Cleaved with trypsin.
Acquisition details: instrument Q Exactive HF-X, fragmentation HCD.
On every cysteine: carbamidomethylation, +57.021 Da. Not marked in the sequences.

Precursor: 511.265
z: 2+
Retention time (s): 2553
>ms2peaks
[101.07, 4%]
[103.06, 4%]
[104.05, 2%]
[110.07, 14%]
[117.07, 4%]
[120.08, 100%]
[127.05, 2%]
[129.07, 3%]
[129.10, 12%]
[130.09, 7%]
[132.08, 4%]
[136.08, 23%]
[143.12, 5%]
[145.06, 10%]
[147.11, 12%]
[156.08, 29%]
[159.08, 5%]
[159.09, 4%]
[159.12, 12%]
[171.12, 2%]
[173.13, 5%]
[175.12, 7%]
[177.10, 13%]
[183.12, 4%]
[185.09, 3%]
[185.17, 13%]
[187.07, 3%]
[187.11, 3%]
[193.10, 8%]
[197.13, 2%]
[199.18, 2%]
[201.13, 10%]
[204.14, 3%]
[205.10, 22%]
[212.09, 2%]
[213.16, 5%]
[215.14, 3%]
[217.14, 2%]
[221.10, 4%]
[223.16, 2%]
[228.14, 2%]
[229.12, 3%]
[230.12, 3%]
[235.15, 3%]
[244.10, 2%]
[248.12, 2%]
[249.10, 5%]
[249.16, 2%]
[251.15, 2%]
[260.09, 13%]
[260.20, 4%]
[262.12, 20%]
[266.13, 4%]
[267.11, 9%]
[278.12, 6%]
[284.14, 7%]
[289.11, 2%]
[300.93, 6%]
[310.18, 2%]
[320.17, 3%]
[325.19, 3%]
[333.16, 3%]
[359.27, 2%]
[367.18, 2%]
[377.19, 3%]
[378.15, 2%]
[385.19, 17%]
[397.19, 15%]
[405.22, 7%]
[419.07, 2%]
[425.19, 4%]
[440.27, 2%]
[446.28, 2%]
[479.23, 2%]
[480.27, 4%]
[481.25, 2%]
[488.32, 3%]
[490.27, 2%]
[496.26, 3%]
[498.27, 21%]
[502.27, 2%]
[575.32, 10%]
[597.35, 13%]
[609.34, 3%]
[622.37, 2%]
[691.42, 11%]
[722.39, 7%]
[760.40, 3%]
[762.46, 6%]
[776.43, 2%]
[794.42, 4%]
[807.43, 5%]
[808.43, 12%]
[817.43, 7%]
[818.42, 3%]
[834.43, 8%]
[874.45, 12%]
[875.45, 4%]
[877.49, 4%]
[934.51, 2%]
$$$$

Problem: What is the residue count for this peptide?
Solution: The peptide has 9 residues.

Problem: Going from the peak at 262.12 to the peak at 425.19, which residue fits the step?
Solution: Difference 163.07, in line with tyrosine (Y) (residue mass 163.06).

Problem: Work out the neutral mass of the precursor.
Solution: The neutral mass is 1020.515 Da, from (m/z − 1.00728) × 2.

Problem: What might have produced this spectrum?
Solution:
- FGGYVLTQH: 99%

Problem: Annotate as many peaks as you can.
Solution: 101.07: Imm-Q; 110.07: Imm-H; 120.08: Imm-F; 136.08: Imm-Y; 156.08: y(1); 177.10: a(2); 185.17: internal VL-CO; 193.10: internal GY-CO; 197.13: internal LT-H2O; 205.10: b(2); 213.16: internal VL; 215.14: internal LT; 221.10: internal GY; 230.12: internal TQ; 262.12: b(3); 266.13: y(2)-H2O; 267.11: y(2)-NH3; 278.12: internal GGY; 284.14: y(2); 320.17: internal GYV; 367.18: y(3)-H2O; 377.19: internal GGYV; 385.19: y(3); 397.19: a(4); 425.19: b(4); 480.27: y(4)-H2O; 498.27: y(4); 597.35: y(5); 760.40: y(6); 817.43: y(7); 874.45: y(8)

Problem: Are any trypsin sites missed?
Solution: There are none.

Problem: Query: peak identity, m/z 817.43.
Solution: The peak at m/z 817.43 is assigned to y(7), which represents the last 7 residues (GYVLTQH), charge 1+.

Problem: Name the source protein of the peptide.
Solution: Phosphoglucosamine mutase (glmM, A0AAW9JVI3, Carnobacterium maltaromaticum), residues 29 to 37; the same sequence is also encoded elsewhere (other genes: 1).